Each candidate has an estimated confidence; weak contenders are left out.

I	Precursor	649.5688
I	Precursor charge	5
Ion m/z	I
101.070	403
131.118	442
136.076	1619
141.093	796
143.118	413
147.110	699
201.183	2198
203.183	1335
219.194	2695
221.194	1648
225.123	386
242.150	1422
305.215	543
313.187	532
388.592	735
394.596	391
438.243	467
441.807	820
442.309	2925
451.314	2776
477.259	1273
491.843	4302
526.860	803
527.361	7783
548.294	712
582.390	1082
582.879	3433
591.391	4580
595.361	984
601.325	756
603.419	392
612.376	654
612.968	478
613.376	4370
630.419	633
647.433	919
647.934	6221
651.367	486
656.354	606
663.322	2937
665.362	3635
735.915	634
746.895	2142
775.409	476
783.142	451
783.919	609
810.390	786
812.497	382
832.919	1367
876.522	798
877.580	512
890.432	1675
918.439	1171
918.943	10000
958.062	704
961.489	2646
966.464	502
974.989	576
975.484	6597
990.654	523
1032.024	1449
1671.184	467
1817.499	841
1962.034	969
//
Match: (itraq8)-GDADFSK(itraq8)YGDDGILQAVK(itraq8)K(itraq8) [99%]
Mods: an iTRAQ 8-plex tag on the N-terminus, an iTRAQ 8-plex tag on K7, an iTRAQ 8-plex tag on K18 and an iTRAQ 8-plex tag on K19 | Calculated monoisotopic mass: 3242.8222 Da | Explained intensity: 68% | Cleavages seen: 17 of 18 | Neutral mass: 3242.808 Da | Residues whose order the peaks leave open: G1-D2
Identified fragments: {"Q immonium": 101.070, "Y immonium": 136.076, "internal-LQ": 242.150, "whole tag": 305.215, "internal-LQA": 313.187, "y5^3+": 394.596, "y2^2+": 442.309, "y1": 451.314, "b2": 477.259, "y3^2+": 491.843, "y4^2+": 527.361, "b3": 548.294, "y5-NH3^2+": 582.879, "y5^2+": 591.391, "internal-AVK(itraq8)": 603.419, "y6^2+": 647.934, "b7-H2O^2+": 656.354, "b4": 663.322, "b7^2+": 665.362, "b8^2+": 746.895, "b9^2+": 775.409, "y13^3+": 783.142, "b5": 810.390, "b10^2+": 832.919, "y11^2+": 876.522, "b11^2+": 890.432, "b12^2+": 918.943, "y12^2+": 958.062, "b13^2+": 975.484, "b14^2+": 1032.024}

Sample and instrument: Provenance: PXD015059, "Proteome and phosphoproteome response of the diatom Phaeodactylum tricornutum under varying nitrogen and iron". In terms of species, the sample is from Phaeodactylum tricornutum. Experimental condition: material: cells; fraction: fraction 1. Which instrument? LTQ Orbitrap Velos.